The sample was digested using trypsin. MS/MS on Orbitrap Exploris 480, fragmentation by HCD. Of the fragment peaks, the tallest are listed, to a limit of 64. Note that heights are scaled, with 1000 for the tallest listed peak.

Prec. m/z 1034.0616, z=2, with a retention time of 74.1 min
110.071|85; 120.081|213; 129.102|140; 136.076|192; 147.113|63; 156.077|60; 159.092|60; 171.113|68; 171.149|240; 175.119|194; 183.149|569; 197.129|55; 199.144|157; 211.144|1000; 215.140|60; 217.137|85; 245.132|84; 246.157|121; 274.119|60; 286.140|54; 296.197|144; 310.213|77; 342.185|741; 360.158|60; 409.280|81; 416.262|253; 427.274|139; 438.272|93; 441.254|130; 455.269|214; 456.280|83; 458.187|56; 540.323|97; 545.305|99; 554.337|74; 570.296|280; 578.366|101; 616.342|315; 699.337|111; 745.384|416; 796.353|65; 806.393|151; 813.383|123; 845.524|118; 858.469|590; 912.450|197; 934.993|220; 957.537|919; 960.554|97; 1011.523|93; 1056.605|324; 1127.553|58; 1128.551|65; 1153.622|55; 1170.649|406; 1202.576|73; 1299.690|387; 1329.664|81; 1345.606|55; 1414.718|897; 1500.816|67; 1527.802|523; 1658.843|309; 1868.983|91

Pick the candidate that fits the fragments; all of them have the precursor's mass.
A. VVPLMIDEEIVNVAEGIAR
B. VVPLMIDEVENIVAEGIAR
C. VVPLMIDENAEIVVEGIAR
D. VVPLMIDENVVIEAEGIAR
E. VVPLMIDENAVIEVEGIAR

D fits best.

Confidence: confident, 99%
Ions assigned: 211.14 = int(PL); 957.54 = y9; 1414.72 = y13; 342.19 = int(PLM); 858.47 = y8; 183.15 = int(PL-CO); 1527.80 = y14; 745.38 = y7; 1170.65 = y11; 1299.69 = y12; 1056.61 = y10; 616.34 = y6; 1658.84 = y15; 570.30 = int(PLMID); 416.26 = y4; 171.15 = a2; 934.99 = y17 2+; 455.27 = int(PLMI); 175.12 = y1; 199.14 = b2; 296.20 = b3; 441.25 = int(VPLM); 246.16 = y2; 699.34 = int(PLMIDE); 545.31 = y5; 540.32 = b5; 1011.52 = b9; 1868.98 = y17; 217.14 = int(LM-CO); 245.13 = int(LM); 409.28 = b4; 310.21 = int(VPL); 171.11 = int(GI); 360.16 = int(MID); 458.19 = int(DENV); 1153.62 = y11-NH3; 197.13 = int(VP)